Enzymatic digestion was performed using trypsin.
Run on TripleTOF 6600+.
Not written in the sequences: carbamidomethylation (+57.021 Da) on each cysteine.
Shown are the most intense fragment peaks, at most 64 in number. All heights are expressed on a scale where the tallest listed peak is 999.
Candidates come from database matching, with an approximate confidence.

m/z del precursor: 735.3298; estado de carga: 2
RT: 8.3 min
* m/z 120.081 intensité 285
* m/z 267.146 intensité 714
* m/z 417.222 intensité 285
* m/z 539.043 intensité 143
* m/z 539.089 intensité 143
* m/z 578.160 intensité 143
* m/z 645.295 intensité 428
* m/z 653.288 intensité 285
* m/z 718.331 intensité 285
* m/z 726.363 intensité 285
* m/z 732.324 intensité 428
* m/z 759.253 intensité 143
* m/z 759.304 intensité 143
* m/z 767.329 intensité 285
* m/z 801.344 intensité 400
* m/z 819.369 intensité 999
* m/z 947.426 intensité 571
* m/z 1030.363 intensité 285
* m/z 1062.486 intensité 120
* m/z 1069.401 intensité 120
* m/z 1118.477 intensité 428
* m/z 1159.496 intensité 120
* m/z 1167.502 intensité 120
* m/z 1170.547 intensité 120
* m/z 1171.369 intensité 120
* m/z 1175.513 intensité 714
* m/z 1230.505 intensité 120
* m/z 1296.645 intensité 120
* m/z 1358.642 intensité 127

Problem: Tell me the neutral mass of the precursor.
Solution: Neutral mass: 1468.645 Da; formula: (m/z − 1.00728) × 2.

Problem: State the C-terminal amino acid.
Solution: It is arginine (R).

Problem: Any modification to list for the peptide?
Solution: None to report.

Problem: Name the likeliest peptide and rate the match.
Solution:
#1 FFGGNQSSNNNQR: very strong

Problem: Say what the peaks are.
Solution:
* 120.081 = Imm-F
* 267.146 = a2
* 417.222 = y3
* 645.295 = y5
* 653.288 = y12-NH3²⁺
* 732.324 = y6
* 819.369 = y7
* 947.426 = y8
* 1118.477 = y10
* 1167.502 = b11
* 1175.513 = y11

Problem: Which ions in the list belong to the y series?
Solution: y3, y5, y6, y7, y8, y10 and y11.